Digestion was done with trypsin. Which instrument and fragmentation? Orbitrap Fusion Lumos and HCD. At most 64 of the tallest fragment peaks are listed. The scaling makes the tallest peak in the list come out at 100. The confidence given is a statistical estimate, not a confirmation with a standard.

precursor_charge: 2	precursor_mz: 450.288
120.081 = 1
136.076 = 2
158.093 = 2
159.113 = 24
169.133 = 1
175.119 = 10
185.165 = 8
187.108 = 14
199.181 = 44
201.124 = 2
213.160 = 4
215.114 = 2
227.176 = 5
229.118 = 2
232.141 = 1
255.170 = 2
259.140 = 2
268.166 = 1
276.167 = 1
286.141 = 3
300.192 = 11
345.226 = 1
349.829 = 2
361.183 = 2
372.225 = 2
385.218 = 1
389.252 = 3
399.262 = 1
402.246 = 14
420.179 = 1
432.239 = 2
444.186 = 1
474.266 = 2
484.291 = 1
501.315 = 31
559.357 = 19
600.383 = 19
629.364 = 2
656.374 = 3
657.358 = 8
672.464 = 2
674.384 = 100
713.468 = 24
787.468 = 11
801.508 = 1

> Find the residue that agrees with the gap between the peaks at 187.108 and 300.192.
A gap of 113.084 fits leucine or isoleucine (L/I), residue mass 113.084.

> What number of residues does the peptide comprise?
Length: 9 residues.

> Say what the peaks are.
y1 +R at 175.119; y2 +G at 232.141; y3 +L at 345.226; y4 +G at 402.246; y5 +V at 501.315; y6 +V at 600.383; y7 +L at 713.468; b2 +SV at 187.108; b3 +L at 300.192; b4 +V at 399.262; y1-17 at 158.093; y2-17 at 215.114; y4-17 at 385.218; y5-17 at 484.291; a2 at 159.113

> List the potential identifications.
SVLVVGLGR
Reliability: secure
Probably mixed in: LIDGILTR/2 at m/z 450.78, with b2 at 227.176; y2 at 276.167; y3 at 389.252; y5 at 559.357; y6 at 674.384; y7 at 787.468